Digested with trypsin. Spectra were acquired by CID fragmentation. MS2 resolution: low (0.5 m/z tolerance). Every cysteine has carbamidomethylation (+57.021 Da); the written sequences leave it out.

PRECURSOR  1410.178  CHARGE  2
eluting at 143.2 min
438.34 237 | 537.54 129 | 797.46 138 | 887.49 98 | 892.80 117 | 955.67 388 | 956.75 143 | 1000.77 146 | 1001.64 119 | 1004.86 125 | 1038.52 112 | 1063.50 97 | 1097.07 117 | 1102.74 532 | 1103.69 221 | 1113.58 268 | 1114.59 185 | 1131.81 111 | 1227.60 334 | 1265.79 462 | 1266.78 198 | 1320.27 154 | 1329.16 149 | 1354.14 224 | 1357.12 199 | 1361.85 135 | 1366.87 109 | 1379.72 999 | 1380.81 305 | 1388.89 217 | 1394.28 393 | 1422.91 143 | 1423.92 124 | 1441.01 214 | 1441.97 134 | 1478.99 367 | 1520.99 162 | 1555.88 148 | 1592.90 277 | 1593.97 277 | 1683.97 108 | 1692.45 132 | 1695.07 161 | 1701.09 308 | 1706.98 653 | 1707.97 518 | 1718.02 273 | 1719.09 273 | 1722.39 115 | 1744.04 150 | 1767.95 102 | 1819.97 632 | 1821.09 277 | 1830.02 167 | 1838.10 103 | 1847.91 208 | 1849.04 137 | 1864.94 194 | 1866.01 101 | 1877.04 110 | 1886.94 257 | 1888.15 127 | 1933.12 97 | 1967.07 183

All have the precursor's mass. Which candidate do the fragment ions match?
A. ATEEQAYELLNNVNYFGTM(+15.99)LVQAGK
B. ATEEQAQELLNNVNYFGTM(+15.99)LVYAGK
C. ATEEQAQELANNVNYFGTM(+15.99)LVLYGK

The peptide is ATEEQAQELLNNVNYFGTM(+15.99)LVYAGK (B).

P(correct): 99%
Matched peaks:
438.34,y4
537.54,y5
797.46,y7
887.49,b8
955.67,y9
956.75,y9 13C
1000.77,b9
1102.74,y10
1103.69,y10 13C
1113.58,b10
1114.59,b10 13C
1227.60,b11
1265.79,y11
1266.78,y11 13C
1361.85,y12-H2O
1379.72,y12
1380.81,y12 13C
1422.91,b13-H2O
1423.92,b13-H2O 13C
1441.01,b13
1441.97,b13 13C
1478.99,y13
1592.90,y14
1593.97,y14 13C
1706.98,y15
1707.97,y15 13C
1718.02,b15
1719.09,b15 13C
1819.97,y16
1821.09,y16 13C
1847.91,b16-NH3
1849.04,b16-NH3 13C
1864.94,b16
1866.01,b16 13C
1933.12,y17